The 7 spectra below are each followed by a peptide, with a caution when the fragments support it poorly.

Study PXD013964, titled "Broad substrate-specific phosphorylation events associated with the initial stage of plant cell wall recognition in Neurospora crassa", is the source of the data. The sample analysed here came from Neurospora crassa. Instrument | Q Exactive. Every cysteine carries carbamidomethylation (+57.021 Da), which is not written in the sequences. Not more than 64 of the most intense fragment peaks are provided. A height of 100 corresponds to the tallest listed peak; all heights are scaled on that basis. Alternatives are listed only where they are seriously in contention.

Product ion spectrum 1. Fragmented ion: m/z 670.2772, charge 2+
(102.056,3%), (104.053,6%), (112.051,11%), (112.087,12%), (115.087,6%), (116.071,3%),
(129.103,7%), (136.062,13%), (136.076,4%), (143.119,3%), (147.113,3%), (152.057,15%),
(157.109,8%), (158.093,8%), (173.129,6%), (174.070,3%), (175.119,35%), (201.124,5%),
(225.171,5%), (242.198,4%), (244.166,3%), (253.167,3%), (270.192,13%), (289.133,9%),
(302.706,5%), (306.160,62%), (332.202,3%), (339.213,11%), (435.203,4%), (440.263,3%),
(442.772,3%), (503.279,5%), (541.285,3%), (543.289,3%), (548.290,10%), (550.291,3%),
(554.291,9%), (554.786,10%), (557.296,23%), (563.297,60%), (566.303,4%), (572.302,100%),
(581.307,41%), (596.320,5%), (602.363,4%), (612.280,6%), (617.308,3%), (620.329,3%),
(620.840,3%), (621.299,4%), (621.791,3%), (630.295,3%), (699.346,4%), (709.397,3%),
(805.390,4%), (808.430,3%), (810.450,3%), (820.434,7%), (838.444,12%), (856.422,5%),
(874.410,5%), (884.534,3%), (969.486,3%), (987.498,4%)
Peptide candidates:
* RLS(ph)TSS(ph)IEMR [75%]
* RLS(ph)TS(ph)SIEMR [20%]
Localization is not certain.
Precursor neutral mass: 1338.540 Da
What each peak is, taking the likeliest candidate:
(102.056,3%) immonium E, (104.053,6%) immonium M, (112.051,11%) ?, (112.087,12%) immonium R-NH3, (115.087,6%) ?, (116.071,3%) ?,
(129.103,7%) ?, (136.062,13%) ?, (136.076,4%) ?, (143.119,3%) ?, (147.113,3%) ?, (152.057,15%) ?,
(157.109,8%) y1-H2O, (158.093,8%) y1-NH3, (173.129,6%) ?, (174.070,3%) ?, (175.119,35%) y1, (201.124,5%) ?,
(225.171,5%) ?, (242.198,4%) a2, (244.166,3%) ?, (253.167,3%) b2-NH3, (270.192,13%) b2, (289.133,9%) y2-NH3,
(302.706,5%) ?, (306.160,62%) y2, (332.202,3%) ?, (339.213,11%) b3-H3PO4, (435.203,4%) y3, (440.263,3%) b4-H3PO4,
(442.772,3%) ?, (503.279,5%) ?, (541.285,3%) ?, (543.289,3%) ?, (548.290,10%) y4, (550.291,3%) ?,
(554.291,9%) ?, (554.786,10%) ?, (557.296,23%) ?, (563.297,60%) ?, (566.303,4%) ?, (572.302,100%) ?,
(581.307,41%) ?, (596.320,5%) ?, (602.363,4%) ?, (612.280,6%) ?, (617.308,3%) y5-H3PO4, (620.329,3%) ?,
(620.840,3%) ?, (621.299,4%) ?, (621.791,3%) ?, (630.295,3%) ?, (699.346,4%) ?, (709.397,3%) ?,
(805.390,4%) y7-H3PO4, (808.430,3%) ?, (810.450,3%) ?, (820.434,7%) ?, (838.444,12%) ?, (856.422,5%) ?,
(874.410,5%) ?, (884.534,3%) ?, (969.486,3%) ?, (987.498,4%) ?

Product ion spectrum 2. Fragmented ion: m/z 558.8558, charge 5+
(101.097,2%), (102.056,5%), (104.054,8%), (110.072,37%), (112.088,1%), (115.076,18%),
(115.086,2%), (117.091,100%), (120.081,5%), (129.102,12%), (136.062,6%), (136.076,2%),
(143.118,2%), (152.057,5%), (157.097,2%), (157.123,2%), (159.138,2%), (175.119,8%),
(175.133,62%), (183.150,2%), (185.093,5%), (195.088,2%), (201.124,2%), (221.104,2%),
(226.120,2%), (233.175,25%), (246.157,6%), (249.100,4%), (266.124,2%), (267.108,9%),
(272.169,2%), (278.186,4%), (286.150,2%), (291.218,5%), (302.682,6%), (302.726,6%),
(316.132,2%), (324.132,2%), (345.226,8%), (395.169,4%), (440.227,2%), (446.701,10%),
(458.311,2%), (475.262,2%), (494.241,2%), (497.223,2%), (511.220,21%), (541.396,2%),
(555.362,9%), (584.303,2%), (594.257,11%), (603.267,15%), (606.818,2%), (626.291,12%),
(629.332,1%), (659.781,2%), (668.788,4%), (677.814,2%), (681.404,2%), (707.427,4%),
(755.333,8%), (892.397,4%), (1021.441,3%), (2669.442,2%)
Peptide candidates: none found
Precursor neutral mass: 2789.243 Da

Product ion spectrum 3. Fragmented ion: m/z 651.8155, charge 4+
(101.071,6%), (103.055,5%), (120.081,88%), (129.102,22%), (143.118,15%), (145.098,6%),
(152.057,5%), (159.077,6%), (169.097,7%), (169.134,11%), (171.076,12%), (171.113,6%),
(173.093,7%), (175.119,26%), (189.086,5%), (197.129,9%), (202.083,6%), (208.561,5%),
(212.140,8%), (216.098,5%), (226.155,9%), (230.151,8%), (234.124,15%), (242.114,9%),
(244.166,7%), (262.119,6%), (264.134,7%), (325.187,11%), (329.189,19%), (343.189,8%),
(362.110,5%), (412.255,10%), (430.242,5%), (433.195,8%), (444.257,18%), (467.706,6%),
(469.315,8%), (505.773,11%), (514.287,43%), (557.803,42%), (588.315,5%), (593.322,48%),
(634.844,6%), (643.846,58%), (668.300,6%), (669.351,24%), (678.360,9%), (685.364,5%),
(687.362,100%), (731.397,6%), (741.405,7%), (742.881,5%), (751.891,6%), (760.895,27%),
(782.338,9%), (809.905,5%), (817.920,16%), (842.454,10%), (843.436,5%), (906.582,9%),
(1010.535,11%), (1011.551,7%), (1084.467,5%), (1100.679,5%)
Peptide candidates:
* KTS(ph)ISANTSNFSTASPATASRPATR [50%]
* KTSIS(ph)ANTSNFSTASPATASRPATR [35%]
* KT(ph)SISANTSNFSTASPATASRPATR [5%]
* KTSISANT(ph)SNFSTASPATASRPATR [5%]
Localization is not certain.
Precursor neutral mass: 2603.233 Da
What each peak is, taking the likeliest candidate:
(101.071,6%) ?, (103.055,5%) ?, (120.081,88%) immonium F, (129.102,22%) ?, (143.118,15%) ?, (145.098,6%) int. TA-CO,
(152.057,5%) ?, (159.077,6%) int. SA, (169.097,7%) int. PA, (169.134,11%) ?, (171.076,12%) int. TS-H2O, (171.113,6%) ?,
(173.093,7%) int. TA, (175.119,26%) y1, (189.086,5%) int. TS, (197.129,9%) ?, (202.083,6%) int. SN, (208.561,5%) ?,
(212.140,8%) b2-H2O, (216.098,5%) int. NT, (226.155,9%) ?, (230.151,8%) b2, (234.124,15%) int. NF-CO, (242.114,9%) ?,
(244.166,7%) ?, (262.119,6%) int. NF, (264.134,7%) ?, (325.187,11%) ?, (329.189,19%) y3-H2O, (343.189,8%) ?,
(362.110,5%) ?, (412.255,10%) b4-H3PO4, (430.242,5%) y8^2, (433.195,8%) b8-H2O^2, (444.257,18%) y4, (467.706,6%) ?,
(469.315,8%) ?, (505.773,11%) y10-NH3^2, (514.287,43%) y10^2, (557.803,42%) y11^2, (588.315,5%) ?, (593.322,48%) y12^2,
(634.844,6%) y13-H2O^2, (643.846,58%) y13^2, (668.300,6%) b6, (669.351,24%) ?, (678.360,9%) y14-H2O^2, (685.364,5%) ?,
(687.362,100%) y14^2, (731.397,6%) ?, (741.405,7%) y7-NH3, (742.881,5%) ?, (751.891,6%) y15-H2O^2, (760.895,27%) y15^2,
(782.338,9%) b7, (809.905,5%) ?, (817.920,16%) y16^2, (842.454,10%) y8-NH3, (843.436,5%) ?, (906.582,9%) ?,
(1010.535,11%) y10-NH3, (1011.551,7%) y10-NH3+i, (1084.467,5%) b10, (1100.679,5%) ?

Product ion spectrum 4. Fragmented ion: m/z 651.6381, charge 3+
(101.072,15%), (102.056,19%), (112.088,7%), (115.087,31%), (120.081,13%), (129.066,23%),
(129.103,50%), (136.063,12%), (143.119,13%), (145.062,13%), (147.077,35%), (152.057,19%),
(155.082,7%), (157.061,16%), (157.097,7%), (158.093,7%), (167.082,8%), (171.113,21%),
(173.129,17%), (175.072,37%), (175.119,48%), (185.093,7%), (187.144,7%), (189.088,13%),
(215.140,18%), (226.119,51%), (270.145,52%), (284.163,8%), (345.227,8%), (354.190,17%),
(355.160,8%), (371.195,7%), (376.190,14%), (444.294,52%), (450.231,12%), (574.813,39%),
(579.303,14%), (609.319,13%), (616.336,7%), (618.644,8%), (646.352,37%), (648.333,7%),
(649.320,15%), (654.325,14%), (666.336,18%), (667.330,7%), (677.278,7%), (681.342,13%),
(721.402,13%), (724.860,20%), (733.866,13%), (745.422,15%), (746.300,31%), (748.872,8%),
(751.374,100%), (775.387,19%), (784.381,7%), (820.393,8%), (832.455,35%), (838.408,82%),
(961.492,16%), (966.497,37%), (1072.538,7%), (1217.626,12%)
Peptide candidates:
* SSLTSGSSS(ph)IKSPGFSTSR [50%]
* SSLTSGSS(ph)SIKSPGFSTSR [20%]
* SSLTS(ph)GSSSIKSPGFSTSR [15%]
* SSLTSGS(ph)SSIKSPGFSTSR [10%]
Localization is not certain.
Precursor neutral mass: 1951.892 Da
What each peak is, taking the likeliest candidate:
(101.072,15%) ?, (102.056,19%) ?, (112.088,7%) immonium R-NH3, (115.087,31%) ?, (120.081,13%) immonium F, (129.066,23%) ?,
(129.103,50%) ?, (136.063,12%) ?, (143.119,13%) ?, (145.062,13%) int. SG, (147.077,35%) a2, (152.057,19%) ?,
(155.082,7%) int. PG, (157.061,16%) b2-H2O, (157.097,7%) int. SP-CO, (158.093,7%) y1-NH3, (167.082,8%) int. SP-H2O, (171.113,21%) ?,
(173.129,17%) ?, (175.072,37%) b2, (175.119,48%) y1, (185.093,7%) int. SP, (187.144,7%) int. LT-CO, (189.088,13%) int. TS,
(215.140,18%) int. LT, (226.119,51%) ?, (270.145,52%) b3-H2O, (284.163,8%) ?, (345.227,8%) ?, (354.190,17%) ?,
(355.160,8%) ?, (371.195,7%) b4-H2O, (376.190,14%) y7^2, (444.294,52%) ?, (450.231,12%) y4, (574.813,39%) y11-H3PO4^2,
(579.303,14%) ?, (609.319,13%) ?, (616.336,7%) ?, (618.644,8%) ?, (646.352,37%) ?, (648.333,7%) ?,
(649.320,15%) ?, (654.325,14%) y6, (666.336,18%) ?, (667.330,7%) ?, (677.278,7%) ?, (681.342,13%) ?,
(721.402,13%) ?, (724.860,20%) ?, (733.866,13%) y15-H3PO4^2, (745.422,15%) ?, (746.300,31%) ?, (748.872,8%) ?,
(751.374,100%) y7, (775.387,19%) ?, (784.381,7%) ?, (820.393,8%) y8-H2O, (832.455,35%) ?, (838.408,82%) y8,
(961.492,16%) ?, (966.497,37%) y9, (1072.538,7%) ?, (1217.626,12%) ?

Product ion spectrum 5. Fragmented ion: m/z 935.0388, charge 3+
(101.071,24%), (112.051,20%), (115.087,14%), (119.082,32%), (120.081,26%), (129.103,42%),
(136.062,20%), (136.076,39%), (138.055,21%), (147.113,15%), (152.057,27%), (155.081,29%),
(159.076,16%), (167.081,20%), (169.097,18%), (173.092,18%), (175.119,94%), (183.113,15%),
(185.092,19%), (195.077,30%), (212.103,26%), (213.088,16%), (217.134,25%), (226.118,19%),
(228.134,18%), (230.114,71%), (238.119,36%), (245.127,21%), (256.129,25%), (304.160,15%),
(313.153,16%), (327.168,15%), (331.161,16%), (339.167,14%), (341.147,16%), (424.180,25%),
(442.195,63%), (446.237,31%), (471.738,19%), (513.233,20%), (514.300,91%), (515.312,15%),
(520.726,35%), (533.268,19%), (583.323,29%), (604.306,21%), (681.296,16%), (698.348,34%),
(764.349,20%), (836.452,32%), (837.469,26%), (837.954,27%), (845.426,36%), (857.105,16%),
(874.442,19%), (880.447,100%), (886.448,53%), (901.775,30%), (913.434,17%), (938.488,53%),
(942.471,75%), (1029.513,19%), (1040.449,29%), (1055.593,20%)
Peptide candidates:
* TQTEATSDSYPGTADAS(ph)PFDS(ph)PLER [35%]
* TQTEATSDS(ph)YPGTADASPFDS(ph)PLER [20%]
* TQTEATSDSYPGT(ph)ADASPFDS(ph)PLER [15%]
* TQTEATS(ph)DSYPGTADASPFDS(ph)PLER [10%]
Localization is not certain.
Precursor neutral mass: 2802.095 Da
What each peak is, taking the likeliest candidate:
(101.071,24%) immonium Q, (112.051,20%) ?, (115.087,14%) ?, (119.082,32%) ?, (120.081,26%) immonium F, (129.103,42%) ?,
(136.062,20%) ?, (136.076,39%) immonium Y, (138.055,21%) ?, (147.113,15%) ?, (152.057,27%) ?, (155.081,29%) int. PG,
(159.076,16%) int. GT, (167.081,20%) ?, (169.097,18%) ?, (173.092,18%) int. AT, (175.119,94%) y1, (183.113,15%) ?,
(185.092,19%) ?, (195.077,30%) ?, (212.103,26%) b2-H2O, (213.088,16%) b2-NH3, (217.134,25%) int. PF-CO, (226.118,19%) ?,
(228.134,18%) ?, (230.114,71%) b2, (238.119,36%) int. PGT-H2O, (245.127,21%) int. PF, (256.129,25%) int. PGT, (304.160,15%) y2,
(313.153,16%) b3-H2O, (327.168,15%) int. PGTA, (331.161,16%) b3, (339.167,14%) ?, (341.147,16%) y5^2, (424.180,25%) ?,
(442.195,63%) b4-H2O, (446.237,31%) ?, (471.738,19%) y8-H3PO4^2, (513.233,20%) b5-H2O, (514.300,91%) y4, (515.312,15%) y4+i,
(520.726,35%) y8^2, (533.268,19%) ?, (583.323,29%) y5-H3PO4, (604.306,21%) ?, (681.296,16%) y5, (698.348,34%) y6-H3PO4,
(764.349,20%) ?, (836.452,32%) ?, (837.469,26%) ?, (837.954,27%) ?, (845.426,36%) y7-H3PO4, (857.105,16%) ?,
(874.442,19%) ?, (880.447,100%) ?, (886.448,53%) ?, (901.775,30%) ?, (913.434,17%) ?, (938.488,53%) ?,
(942.471,75%) y8-H3PO4, (1029.513,19%) ?, (1040.449,29%) y8, (1055.593,20%) ?

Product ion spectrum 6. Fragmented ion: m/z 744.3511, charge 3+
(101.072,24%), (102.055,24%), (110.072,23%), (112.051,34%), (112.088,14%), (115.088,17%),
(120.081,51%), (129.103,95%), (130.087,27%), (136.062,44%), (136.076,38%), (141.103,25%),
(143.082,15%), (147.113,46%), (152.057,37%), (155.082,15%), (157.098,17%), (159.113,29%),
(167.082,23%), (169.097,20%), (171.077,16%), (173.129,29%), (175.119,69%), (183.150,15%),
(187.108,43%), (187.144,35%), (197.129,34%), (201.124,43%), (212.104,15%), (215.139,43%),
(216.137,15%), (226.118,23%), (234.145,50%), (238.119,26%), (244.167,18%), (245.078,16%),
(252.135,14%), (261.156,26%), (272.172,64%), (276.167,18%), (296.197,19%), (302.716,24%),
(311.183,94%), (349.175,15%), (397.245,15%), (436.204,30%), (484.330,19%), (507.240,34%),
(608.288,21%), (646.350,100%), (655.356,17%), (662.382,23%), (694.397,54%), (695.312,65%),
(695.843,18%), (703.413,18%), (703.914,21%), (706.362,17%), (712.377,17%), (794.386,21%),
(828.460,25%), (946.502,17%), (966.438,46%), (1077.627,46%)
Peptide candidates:
* LTVTLDS(ph)PATSVGDVSTASDSK [60%]
* LTVTLDSPATS(ph)VGDVSTASDSK [15%]
* LTVTLDSPAT(ph)SVGDVSTASDSK [10%]
* LTVT(ph)LDSPATSVGDVSTASDSK [10%]
Localization is not certain.
Precursor neutral mass: 2230.031 Da
What each peak is, taking the likeliest candidate:
(101.072,24%) ?, (102.055,24%) ?, (110.072,23%) ?, (112.051,34%) ?, (112.088,14%) ?, (115.088,17%) ?,
(120.081,51%) ?, (129.103,95%) y1-H2O, (130.087,27%) y1-NH3, (136.062,44%) ?, (136.076,38%) ?, (141.103,25%) ?,
(143.082,15%) ?, (147.113,46%) y1, (152.057,37%) ?, (155.082,15%) ?, (157.098,17%) ?, (159.113,29%) ?,
(167.082,23%) ?, (169.097,20%) ?, (171.077,16%) ?, (173.129,29%) ?, (175.119,69%) ?, (183.150,15%) ?,
(187.108,43%) ?, (187.144,35%) a2, (197.129,34%) b2-H2O, (201.124,43%) ?, (212.104,15%) ?, (215.139,43%) b2,
(216.137,15%) y2-H2O, (226.118,23%) ?, (234.145,50%) y2, (238.119,26%) ?, (244.167,18%) ?, (245.078,16%) ?,
(252.135,14%) ?, (261.156,26%) ?, (272.172,64%) ?, (276.167,18%) ?, (296.197,19%) b3-H2O, (302.716,24%) ?,
(311.183,94%) ?, (349.175,15%) y3, (397.245,15%) b4-H2O, (436.204,30%) y4, (484.330,19%) ?, (507.240,34%) y5,
(608.288,21%) y6, (646.350,100%) ?, (655.356,17%) ?, (662.382,23%) ?, (694.397,54%) ?, (695.312,65%) ?,
(695.843,18%) ?, (703.413,18%) ?, (703.914,21%) ?, (706.362,17%) ?, (712.377,17%) ?, (794.386,21%) y8,
(828.460,25%) ?, (946.502,17%) ?, (966.438,46%) y10, (1077.627,46%) ?

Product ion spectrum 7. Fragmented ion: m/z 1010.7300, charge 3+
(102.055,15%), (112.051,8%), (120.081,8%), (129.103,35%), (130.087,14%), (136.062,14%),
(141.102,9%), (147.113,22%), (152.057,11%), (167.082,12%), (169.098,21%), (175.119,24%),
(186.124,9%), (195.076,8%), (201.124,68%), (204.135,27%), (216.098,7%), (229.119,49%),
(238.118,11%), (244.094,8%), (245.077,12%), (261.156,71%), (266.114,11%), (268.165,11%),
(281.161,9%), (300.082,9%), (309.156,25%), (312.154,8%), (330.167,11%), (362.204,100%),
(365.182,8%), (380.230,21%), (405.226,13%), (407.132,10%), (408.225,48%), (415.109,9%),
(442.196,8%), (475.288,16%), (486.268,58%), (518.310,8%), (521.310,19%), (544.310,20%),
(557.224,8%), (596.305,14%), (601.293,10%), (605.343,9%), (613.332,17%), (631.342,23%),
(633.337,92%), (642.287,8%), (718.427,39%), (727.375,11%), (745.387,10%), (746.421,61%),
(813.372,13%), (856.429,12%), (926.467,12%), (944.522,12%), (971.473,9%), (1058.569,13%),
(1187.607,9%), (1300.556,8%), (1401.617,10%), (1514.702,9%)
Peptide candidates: not identified
Precursor neutral mass: 3029.168 Da